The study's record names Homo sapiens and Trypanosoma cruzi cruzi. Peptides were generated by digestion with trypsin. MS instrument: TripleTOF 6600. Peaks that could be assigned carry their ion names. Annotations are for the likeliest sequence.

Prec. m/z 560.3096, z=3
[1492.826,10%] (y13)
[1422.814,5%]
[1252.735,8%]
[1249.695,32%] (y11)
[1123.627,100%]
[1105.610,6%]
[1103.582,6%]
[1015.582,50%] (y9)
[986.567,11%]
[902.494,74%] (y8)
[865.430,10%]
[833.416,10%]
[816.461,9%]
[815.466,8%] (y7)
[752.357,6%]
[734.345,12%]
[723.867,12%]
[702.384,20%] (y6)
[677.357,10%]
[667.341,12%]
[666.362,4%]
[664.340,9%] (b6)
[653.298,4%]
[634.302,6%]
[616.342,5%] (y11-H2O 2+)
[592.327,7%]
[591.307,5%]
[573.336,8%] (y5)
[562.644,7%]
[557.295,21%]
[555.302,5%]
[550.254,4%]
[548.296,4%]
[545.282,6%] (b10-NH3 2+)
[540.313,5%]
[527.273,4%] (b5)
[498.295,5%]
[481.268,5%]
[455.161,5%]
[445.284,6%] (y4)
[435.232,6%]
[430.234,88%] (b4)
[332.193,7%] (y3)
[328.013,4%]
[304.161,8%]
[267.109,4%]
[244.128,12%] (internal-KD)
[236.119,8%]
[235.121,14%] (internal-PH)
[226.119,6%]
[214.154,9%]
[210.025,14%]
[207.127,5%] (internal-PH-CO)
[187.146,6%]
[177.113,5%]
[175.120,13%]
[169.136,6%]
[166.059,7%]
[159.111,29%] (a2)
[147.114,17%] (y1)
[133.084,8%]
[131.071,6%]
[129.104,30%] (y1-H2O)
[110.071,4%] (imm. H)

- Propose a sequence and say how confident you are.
    SVKDPHLSLEQLGQK [almost certain]

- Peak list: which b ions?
  b4, b5 and b6.